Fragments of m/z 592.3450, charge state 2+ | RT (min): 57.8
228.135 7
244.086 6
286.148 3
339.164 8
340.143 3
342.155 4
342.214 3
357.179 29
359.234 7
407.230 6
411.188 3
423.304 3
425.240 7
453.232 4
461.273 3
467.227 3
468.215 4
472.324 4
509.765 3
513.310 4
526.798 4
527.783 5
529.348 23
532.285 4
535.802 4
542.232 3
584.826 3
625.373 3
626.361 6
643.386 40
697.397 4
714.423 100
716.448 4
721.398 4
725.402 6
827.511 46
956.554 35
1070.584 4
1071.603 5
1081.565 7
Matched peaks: [(359.234, "y3 +LAR"), (472.324, "y4 +L"), (529.348, "y5 +G"), (643.386, "y6 +N"), (714.423, "y7 +A"), (827.511, "y8 +I"), (956.554, "y9 +E"), (1070.584, "y10 +N"), (535.802, "y10^2+"), (228.135, "b2 +LN"), (357.179, "b3 +E"), (342.214, "y3-NH3"), (626.361, "y6-NH3"), (697.397, "y7-NH3"), (526.798, "y10-H2O^2+"), (339.164, "b3-H2O"), (453.232, "b4-NH3")]
Best hit: LNEIANGLLAR [99%]
Molecular formula: C51H90N16O16
Calculated monoisotopic mass: 1182.6721 Da
Error: +2.8 ppm
Bonds covered: 8 of 10
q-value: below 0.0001
Measured neutral mass: 1182.675 Da
Residues whose order the peaks leave open: L9-R11

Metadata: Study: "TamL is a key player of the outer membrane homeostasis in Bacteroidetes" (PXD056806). Source organism: Flavobacterium johnsoniae. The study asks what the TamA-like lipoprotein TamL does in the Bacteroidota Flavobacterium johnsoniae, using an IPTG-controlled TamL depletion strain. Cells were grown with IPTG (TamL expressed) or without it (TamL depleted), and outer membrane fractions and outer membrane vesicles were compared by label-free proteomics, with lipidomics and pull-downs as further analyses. The sample: medium: CYE medium. Enzyme used for proteolysis: trypsin. Acquisition was done on timsTOF Pro.